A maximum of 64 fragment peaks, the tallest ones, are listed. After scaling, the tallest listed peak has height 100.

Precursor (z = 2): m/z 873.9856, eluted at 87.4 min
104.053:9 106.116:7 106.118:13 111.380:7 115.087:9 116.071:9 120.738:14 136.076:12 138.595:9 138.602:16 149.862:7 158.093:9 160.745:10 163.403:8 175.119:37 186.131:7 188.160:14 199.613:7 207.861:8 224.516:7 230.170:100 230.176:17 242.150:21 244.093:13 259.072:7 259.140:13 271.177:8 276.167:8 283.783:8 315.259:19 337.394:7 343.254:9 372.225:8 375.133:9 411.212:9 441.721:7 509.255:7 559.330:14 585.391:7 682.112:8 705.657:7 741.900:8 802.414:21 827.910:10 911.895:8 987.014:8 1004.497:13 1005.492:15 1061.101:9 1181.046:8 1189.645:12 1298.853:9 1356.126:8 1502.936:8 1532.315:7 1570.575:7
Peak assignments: 175.119: y1 | 276.167: y2 | 343.254: b1 | 559.330: b3 | 802.414: b5 | 1004.497: b7 | 158.093: y1-NH3 | 259.140: y2-NH3 | 372.225: y3-NH3 | 315.259: a1 | 242.150: ALG internal | 375.133: NEM internal | 104.053: Imm-M | 230.170: cleaved tag | 1005.492: b7 iso1
Sequences that fit:
* [+229.1629]-LSENEMALGALLTR (prob. 0.90)
Modified residues: a TMT 6/10/11-plex tag on the N-terminus | Calculated monoisotopic mass: 1745.9549 Da | Precursor error: +1.0 ppm | Cleavages seen: 6 of 13 | Protein: Putative rRNA methyltransferase (dSpb1, Q9VXK5) | Location: 629-642 | Observed mass: 1745.957 Da

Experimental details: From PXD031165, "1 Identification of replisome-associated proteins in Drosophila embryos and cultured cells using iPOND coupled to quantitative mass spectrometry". The sample was prepared from Drosophila melanogaster. Experimental condition: material: whole embryos; time: 3-5 h after egg laying (post-MZT); extract: iPOND streptavidin pull-down of EdU-labelled nascent chromatin; multiplexed conditions: EdU pulse and thymidine chase replicates. The sample was digested using trypsin. Peptide fragmentation: HCD.